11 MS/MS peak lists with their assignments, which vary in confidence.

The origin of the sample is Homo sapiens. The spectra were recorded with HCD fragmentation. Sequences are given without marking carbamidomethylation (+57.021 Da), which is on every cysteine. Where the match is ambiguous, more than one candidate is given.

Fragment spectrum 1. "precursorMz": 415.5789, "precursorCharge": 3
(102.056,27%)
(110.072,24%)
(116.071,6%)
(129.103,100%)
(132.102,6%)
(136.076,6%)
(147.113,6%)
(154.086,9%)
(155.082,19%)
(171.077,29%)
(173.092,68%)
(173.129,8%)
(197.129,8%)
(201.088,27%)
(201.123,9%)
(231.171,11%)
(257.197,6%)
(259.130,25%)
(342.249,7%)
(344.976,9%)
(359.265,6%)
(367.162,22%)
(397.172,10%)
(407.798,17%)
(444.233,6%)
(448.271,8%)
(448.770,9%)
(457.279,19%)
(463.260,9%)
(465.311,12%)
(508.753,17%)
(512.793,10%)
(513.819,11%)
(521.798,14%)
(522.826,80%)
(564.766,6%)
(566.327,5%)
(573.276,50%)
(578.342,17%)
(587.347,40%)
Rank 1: AEDDAKKKKVL
Match probability: 0.99
Modifications: none
Bond coverage: 7 of 10
Organism: Homo sapiens
Neutral mass: 1243.715 Da
Explained peaks:
y1	132.102
y2	231.171
y3	359.265
y7++	407.798
y8++	465.311
y9++	522.826
y10++	587.347
b2	201.088
y9-H2O++	513.819
y10-H2O++	578.342
a2	173.092
E immonium	102.056

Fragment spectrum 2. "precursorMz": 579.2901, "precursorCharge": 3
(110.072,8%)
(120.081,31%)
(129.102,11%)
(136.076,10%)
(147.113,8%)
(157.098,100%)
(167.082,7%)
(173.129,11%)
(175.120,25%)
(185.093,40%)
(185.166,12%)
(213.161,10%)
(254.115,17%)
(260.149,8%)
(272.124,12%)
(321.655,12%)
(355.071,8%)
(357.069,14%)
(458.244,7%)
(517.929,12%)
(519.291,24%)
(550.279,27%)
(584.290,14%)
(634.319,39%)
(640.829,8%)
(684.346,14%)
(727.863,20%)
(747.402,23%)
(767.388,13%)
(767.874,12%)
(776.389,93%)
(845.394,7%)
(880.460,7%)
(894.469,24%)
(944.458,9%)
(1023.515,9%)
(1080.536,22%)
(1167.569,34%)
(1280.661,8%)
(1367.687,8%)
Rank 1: SPPSSLSGEFLDTKDR
Match probability: 0.99
Modifications: none
Bond coverage: 13 of 15
Organism: Homo sapiens
Neutral mass: 1734.848 Da
Explained peaks:
y1	175.120
y4	519.291
y4++	260.149
y5	634.319
y6	747.402
y7	894.469
y8	1023.515
y9	1080.536
y10	1167.569
y10++	584.290
y11	1280.661
y11++	640.829
y12	1367.687
y12++	684.346
y13++	727.863
y14++	776.389
y14+++	517.929
y15+++	550.279
b2	185.093
y14-H2O++	767.388
y14-NH3++	767.874
b2-H2O	167.082
a2	157.098
internal-PSS-H2O	254.115
internal-PSS	272.124
F immonium	120.081

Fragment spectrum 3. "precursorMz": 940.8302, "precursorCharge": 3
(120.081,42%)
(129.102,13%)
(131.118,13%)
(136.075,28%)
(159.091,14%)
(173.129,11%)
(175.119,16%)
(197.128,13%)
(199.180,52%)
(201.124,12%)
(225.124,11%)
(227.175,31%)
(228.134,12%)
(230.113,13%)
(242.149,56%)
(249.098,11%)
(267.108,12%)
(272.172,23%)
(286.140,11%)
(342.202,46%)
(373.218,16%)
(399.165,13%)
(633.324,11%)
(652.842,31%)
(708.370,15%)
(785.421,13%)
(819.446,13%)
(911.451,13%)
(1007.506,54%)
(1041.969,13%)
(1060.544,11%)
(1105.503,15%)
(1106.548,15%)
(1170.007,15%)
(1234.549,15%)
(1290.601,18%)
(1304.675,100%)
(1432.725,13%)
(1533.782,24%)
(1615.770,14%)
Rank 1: LLDFGSLSNLQVTQPTVGMNFKTPRG
Match probability: 0.90
Modifications: none
Bond coverage: 8 of 25
Organism: Homo sapiens
Neutral mass: 2819.469 Da
Explained peaks:
y7	819.446
y9	1007.506
y12	1304.675
y12++	652.842
y13	1432.725
y14	1533.782
b2	227.175
b3	342.202
b6	633.324
a2	199.180
internal-SL-CO	173.129
internal-SL	201.124
internal-NL	228.134
internal-TQ	230.113
internal-LQ	242.149
F immonium	120.081

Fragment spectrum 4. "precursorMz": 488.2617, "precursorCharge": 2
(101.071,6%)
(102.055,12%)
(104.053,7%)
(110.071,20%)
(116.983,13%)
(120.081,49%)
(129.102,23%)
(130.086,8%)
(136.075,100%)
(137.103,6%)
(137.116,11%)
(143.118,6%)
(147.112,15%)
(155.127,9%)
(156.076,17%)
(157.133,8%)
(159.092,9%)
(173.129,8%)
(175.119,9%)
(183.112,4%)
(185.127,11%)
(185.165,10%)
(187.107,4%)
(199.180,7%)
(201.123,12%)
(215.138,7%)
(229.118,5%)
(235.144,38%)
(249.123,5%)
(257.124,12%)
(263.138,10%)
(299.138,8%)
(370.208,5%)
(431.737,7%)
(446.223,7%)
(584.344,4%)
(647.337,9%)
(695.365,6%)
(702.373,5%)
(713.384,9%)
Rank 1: YVETLLTH
Match probability: 0.98
Modifications: none
Bond coverage: 5 of 7
Organism: Homo sapiens
Neutral mass: 974.509 Da
Explained peaks:
y1	156.076
y2	257.124
y3	370.208
y5	584.344
y6	713.384
b2	263.138
y6-H2O	695.365
a2	235.144
internal-VE-CO	201.123
internal-TL	215.138
internal-VE	229.118
E immonium	102.055
H immonium	110.071
Y immonium	136.075

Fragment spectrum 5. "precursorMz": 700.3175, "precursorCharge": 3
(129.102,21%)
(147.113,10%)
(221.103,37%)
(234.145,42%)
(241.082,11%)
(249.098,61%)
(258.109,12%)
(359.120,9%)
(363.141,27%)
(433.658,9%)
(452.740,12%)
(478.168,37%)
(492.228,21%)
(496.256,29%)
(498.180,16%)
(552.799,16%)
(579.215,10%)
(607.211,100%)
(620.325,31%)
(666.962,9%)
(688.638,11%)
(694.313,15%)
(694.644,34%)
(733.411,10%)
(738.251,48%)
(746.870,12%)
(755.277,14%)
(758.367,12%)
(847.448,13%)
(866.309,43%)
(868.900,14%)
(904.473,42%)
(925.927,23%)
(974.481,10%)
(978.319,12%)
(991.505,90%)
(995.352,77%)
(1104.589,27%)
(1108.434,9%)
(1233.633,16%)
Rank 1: (-17.03)-QHNDEMQELSGNIKEESK
Match probability: 0.99
Modifications: cyclisation to pyroglutamate on the N-terminus
Bond coverage: 15 of 17
Organism: Homo sapiens
Neutral mass: 2097.931 Da
Explained peaks:
y1	147.113
y2	234.145
y4	492.228
y5	620.325
y6	733.411
y7	847.448
y8	904.473
y8++	452.740
y9	991.505
y9++	496.256
y10	1104.589
y10++	552.799
y11	1233.633
y13++	746.870
y15++	868.900
y16++	925.927
b2	249.098
b3	363.141
b4	478.168
b5	607.211
b6	738.251
b7	866.309
b7++	433.658
b8	995.352
b8++	498.180
b9	1108.434
y1-H2O	129.102
y9-NH3	974.481
b8-NH3	978.319
a2	221.103
a5	579.215
p-H2O+++	694.313
p-NH3+++	694.644
internal-QE	258.109
internal-NDE	359.120

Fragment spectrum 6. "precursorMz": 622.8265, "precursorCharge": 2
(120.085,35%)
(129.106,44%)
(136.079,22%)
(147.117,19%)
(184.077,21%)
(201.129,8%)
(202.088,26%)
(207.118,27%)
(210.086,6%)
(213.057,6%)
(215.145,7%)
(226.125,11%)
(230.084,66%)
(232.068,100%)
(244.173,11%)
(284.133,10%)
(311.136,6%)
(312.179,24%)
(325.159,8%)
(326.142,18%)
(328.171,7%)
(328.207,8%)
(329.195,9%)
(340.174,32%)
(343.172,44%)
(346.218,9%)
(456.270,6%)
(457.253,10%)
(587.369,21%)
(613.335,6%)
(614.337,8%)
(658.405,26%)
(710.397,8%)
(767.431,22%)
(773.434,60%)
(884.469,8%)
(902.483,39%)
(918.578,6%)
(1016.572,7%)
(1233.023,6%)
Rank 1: (+43.01)-EGLEDALQKAK
Match probability: 0.60
Could also be: PTGSSRGPRMAK (0.10); none of these (0.30)
Neutral mass: 1243.638 Da
Explained peaks, assuming the first:
y8	902.483
y8-H2O	884.469

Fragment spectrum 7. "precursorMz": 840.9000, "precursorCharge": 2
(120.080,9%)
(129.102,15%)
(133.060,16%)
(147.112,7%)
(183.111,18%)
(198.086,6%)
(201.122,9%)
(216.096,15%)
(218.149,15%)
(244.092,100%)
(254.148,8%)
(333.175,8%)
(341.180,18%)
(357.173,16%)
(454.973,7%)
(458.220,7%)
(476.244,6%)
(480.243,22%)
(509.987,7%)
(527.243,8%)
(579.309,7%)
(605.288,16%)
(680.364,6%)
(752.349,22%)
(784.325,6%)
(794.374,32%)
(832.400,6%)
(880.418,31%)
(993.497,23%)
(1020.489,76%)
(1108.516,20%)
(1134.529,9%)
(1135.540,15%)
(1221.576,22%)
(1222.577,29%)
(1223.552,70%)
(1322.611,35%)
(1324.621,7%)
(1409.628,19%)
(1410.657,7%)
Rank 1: VTASVDDIQFEETAR
Match probability: 0.90
Modifications: none
Bond coverage: 10 of 14
Organism: Homo sapiens
Neutral mass: 1679.785 Da
Explained peaks:
y4	476.244
y5	605.288
y6	752.349
y7	880.418
y8	993.497
y9	1108.516
y10	1223.552
y11	1322.611
y12	1409.628
b2	201.122
b2-H2O	183.111
b3-H2O	254.148
b4-H2O	341.180
p-NH3++	832.400
internal-DIQ	357.173
F immonium	120.080

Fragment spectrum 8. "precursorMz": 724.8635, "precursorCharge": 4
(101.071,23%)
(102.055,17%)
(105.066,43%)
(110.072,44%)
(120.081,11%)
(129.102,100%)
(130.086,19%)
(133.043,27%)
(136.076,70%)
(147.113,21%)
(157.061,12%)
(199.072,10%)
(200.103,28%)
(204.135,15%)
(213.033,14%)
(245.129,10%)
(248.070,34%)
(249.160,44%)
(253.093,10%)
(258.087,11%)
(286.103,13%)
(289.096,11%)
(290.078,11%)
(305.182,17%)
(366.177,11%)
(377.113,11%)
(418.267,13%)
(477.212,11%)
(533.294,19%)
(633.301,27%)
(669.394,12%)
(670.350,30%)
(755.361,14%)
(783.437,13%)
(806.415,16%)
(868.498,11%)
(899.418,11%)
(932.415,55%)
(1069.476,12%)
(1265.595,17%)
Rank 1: KVAQLEAQCQEPCKDTVQIHDITGK
Match probability: 0.90
Modifications: only the fixed ones
Bond coverage: 10 of 24
Organism: Homo sapiens
Neutral mass: 2895.425 Da
Explained peaks:
y1	147.113
y2	204.135
y3	305.182
y4	418.267
y5	533.294
y6	670.350
y7	783.437
y14++	806.415
b6	669.394
b8	868.498
y1-H2O	129.102
y1-NH3	130.086
internal-IHD	366.177
Q immonium	101.071
E immonium	102.055
H immonium	110.072
C(cam) immonium	133.043

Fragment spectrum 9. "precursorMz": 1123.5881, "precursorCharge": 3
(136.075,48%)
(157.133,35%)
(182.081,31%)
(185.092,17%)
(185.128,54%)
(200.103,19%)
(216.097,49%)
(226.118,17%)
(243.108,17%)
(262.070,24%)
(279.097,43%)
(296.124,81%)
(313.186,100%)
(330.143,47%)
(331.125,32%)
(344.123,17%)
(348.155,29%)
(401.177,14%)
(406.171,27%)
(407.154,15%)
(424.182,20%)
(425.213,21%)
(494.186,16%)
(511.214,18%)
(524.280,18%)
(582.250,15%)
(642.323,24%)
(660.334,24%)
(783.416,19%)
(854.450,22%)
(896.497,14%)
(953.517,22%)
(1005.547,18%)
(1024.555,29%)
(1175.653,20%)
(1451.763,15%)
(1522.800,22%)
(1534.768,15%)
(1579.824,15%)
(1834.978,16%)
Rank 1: IAQPSYPPARPASTLNVAGPFKGPQAAVASQNY
Match probability: 0.90
Modifications: none
Bond coverage: 9 of 32
Organism: Homo sapiens
Neutral mass: 3367.742 Da
Explained peaks:
y1	182.081
y2	296.124
y3	424.182
y4	511.214
y5	582.250
y15	1534.768
b2	185.128
b3	313.186
b6	660.334
b18	1834.978
y2-NH3	279.097
y3-H2O	406.171
y3-NH3	407.154
y4-NH3	494.186
b6-H2O	642.323
a2	157.133
internal-PS	185.092
internal-AQ	200.103
internal-SQ	216.097
internal-QP	226.118
internal-QN	243.108
internal-SQN	330.143
internal-PSY	348.155
internal-ASQN	401.177
Y immonium	136.075

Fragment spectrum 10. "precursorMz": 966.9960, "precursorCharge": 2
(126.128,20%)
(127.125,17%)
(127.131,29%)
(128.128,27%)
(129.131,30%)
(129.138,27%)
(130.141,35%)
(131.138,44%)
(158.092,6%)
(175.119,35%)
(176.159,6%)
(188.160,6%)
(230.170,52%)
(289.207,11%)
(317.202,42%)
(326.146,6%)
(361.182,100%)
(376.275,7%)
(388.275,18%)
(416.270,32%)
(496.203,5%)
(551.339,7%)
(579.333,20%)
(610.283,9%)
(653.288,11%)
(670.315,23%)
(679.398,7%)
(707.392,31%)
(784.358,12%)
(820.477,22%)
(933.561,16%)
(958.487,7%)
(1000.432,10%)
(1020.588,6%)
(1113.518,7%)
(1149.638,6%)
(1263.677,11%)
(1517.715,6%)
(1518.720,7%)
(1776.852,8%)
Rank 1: TKSVYQLLSENPPDGER
Match probability: 0.90
Modifications: none
Bond coverage: 7 of 16
Organism: Homo sapiens
Neutral mass: 1931.977 Da
Explained peaks:
y1	175.119
y3	361.182
y6	670.315
y7	784.358
y9	1000.432
y10	1113.518
y13	1517.715
y1-NH3	158.092
y6-NH3	653.288
internal-PPDGE	496.203
y13 13C	1518.720

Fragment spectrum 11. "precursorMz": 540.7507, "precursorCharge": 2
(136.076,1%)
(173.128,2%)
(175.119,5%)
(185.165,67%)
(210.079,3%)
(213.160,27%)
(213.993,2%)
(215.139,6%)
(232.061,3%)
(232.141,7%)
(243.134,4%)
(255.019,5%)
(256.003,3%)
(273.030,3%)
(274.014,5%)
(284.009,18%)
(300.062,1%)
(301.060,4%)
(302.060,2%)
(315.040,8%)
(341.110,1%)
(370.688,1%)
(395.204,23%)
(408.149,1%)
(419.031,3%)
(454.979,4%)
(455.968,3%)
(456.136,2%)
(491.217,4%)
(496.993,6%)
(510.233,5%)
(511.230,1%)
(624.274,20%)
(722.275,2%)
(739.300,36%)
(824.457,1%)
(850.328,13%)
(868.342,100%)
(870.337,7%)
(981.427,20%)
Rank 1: VLEDNDYGR
Match probability: 0.99
Modifications: none
Bond coverage: 8 of 8
Neutral mass: 1079.487 Da
Explained peaks:
y1	175.119
y2	232.141
y3	395.204
y4	510.233
y5	624.274
y6	739.300
y7	868.342
y8	981.427
y8++	491.217
b2	213.160
y6-NH3	722.275
y7-H2O	850.328
a2	185.165
internal-LE-CO	215.139
internal-LE	243.134
Y immonium	136.076